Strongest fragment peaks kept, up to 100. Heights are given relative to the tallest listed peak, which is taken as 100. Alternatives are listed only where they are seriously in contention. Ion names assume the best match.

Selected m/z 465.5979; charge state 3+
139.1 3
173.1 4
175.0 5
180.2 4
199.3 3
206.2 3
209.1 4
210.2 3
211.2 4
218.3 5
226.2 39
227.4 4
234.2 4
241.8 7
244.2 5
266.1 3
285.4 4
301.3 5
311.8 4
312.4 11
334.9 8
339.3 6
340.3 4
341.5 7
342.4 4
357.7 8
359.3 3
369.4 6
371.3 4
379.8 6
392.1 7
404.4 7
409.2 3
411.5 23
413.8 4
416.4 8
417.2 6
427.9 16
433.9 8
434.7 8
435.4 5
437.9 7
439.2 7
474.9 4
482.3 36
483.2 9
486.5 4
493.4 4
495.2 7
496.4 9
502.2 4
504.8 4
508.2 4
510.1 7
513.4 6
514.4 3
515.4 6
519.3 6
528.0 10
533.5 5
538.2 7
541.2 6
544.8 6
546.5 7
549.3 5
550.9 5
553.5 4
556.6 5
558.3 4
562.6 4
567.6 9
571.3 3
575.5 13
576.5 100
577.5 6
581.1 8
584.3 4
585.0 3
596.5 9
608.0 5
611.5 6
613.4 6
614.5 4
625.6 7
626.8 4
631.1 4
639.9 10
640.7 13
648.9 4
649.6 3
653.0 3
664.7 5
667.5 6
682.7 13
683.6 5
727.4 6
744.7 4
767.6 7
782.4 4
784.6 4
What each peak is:
312.4: y2 +HR
411.5: y3 +V
482.3: y4 +A
682.7: y6 +SL
528.0: y10^2
576.5: y11^2 +P
640.7: y12^2 +K
244.2: b2 +DK
513.4: b5 +PTA
567.6: y11-H2O^2
226.2: b2-H2O
496.4: b5-NH3
483.2: y4+i
683.6: y6+i
Call: DKPTAVTSLAVHR
Assignment confidence: 99%
Close rivals: none in contention
Formula: C60H103N19O19; Precursor mass error: +2.9 ppm; Explained intensity: 38%; Bonds covered: 8 of 12; Source protein: 6-phosphofructo-2-kinase/fructose-2,6-bisphosphatase 2 (PFKFB2, A0A480I4Z0); Protein positions: 448-460; Taxon: Sus scrofa; Neutral mass: 1393.772 Da; Residues the ladder does not order: T4-A5, V6-T7, S8-L9, H12-R13

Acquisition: The material is from Sus scrofa domesticus. Recorded for this sample: strain: Pietrain; material: epididymal spermatozoa; health: mature fertile; fraction: gel band 19; extract: SDS extraction, SDS-PAGE in-gel tryptic digest. Digestion: trypsin. MS instrument: LTQ Orbitrap Velos | fragmentation: CID. Low-resolution MS/MS; allow 0.5 m/z on fragment masses.